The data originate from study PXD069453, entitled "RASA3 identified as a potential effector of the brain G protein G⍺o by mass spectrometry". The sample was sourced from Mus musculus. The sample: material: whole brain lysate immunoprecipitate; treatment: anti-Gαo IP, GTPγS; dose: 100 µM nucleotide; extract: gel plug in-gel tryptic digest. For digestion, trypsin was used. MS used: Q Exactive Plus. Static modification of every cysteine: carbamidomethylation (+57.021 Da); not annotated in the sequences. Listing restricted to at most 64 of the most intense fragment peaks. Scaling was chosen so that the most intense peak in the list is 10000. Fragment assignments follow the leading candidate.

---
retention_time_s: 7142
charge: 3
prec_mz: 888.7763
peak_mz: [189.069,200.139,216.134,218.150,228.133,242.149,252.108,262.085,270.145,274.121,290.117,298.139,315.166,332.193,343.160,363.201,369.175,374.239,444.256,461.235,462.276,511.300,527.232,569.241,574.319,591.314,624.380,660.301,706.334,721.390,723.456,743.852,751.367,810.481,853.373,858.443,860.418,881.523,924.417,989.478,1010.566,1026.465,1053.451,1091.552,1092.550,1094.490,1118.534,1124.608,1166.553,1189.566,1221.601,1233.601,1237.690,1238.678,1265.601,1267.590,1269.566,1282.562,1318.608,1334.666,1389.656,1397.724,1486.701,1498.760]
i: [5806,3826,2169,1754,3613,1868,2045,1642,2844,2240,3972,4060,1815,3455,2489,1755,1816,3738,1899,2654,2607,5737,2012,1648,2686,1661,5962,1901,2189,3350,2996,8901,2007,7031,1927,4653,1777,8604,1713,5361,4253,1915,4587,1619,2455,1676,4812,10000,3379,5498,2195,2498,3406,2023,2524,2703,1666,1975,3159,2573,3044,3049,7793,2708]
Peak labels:
ion	m/z
y3+	374.24
y4+	511.30
y5+	624.38
y6+	723.46
y7+	810.48
y8+	881.52
y9+	1010.57
y10+	1124.61
y11+	1237.69
y12+	1397.72
y13+	1498.76
b3+	363.20
b4+	462.28
b5+	591.31
b6+	706.33
b7+	853.37
b8+	924.42
b9+	1053.45
b9++	527.23
b10+	1166.55
b11+	1267.59
b4-H2O+	444.26
b8-CH4SO+	860.42
Likeliest peptide: FSKVEDM(ox)AELTCLNEASVLHNLK
Conf.: probable, 90%
Formula: C114H186N30O39S2 | Error: +5.1 ppm | Bond coverage: 18 of 22 | Neutral mass: 2663.307 Da
Another precursor seems to contribute: GMTPAEAEMHFLENAK (2+, m/z 888.41): b2+ 189.07, y2+ 218.15, b3+ 290.12, y3+ 332.19, y4+ 461.24, y5+ 574.32, y6+ 721.39, y7+ 858.44, y9+ 1118.53, y10+ 1189.57, y11+ 1318.61, y12+ 1389.66, y13+ 1486.70